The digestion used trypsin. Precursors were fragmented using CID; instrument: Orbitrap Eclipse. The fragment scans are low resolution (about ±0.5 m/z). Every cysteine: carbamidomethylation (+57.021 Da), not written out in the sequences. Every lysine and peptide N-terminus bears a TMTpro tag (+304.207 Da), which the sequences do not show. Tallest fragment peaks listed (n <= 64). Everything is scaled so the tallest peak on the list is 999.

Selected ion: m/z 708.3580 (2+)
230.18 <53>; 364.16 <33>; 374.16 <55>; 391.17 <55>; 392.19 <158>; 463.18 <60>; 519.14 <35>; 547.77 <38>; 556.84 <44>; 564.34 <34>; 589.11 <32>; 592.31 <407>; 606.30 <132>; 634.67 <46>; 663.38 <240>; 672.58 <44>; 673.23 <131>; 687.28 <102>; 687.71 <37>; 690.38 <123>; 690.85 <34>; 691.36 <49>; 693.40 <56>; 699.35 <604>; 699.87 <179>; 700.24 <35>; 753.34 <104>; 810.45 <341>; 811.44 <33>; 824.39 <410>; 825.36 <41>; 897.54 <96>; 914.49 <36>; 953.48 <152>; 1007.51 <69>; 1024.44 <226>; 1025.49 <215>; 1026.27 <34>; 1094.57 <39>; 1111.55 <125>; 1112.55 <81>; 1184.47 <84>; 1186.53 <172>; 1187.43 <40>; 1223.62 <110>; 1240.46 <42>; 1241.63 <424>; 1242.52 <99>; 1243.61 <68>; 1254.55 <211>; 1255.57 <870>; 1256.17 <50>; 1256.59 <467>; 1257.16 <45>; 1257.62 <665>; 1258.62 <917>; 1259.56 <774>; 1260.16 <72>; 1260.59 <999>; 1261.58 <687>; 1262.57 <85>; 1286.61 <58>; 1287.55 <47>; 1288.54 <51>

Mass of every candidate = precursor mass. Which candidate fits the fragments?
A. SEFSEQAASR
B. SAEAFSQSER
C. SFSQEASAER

It is B, SAEAFSQSER. How many b and y ions match? 3 for A, 16 for B and 4 for C.

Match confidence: 99%
Assigned peaks: [(391.17, "y(3)"), (519.14, "y(4)"), (606.30, "y(5)"), (753.34, "y(6)"), (824.39, "y(7)"), (953.48, "y(8)"), (1024.44, "y(9)"), (392.19, "b(1)"), (463.18, "b(2)"), (592.31, "b(3)"), (663.38, "b(4)"), (810.45, "b(5)"), (897.54, "b(6)"), (1241.63, "b(9)"), (374.16, "y(3)-NH3"), (1094.57, "b(8)-H2O"), (1223.62, "b(9)-H2O"), (364.16, "a(1)"), (564.34, "a(3)"), (699.35, "precursor-H2O 2+"), (811.44, "b(5) iso1"), (825.36, "y(7) iso1"), (1242.52, "b(9) iso1")]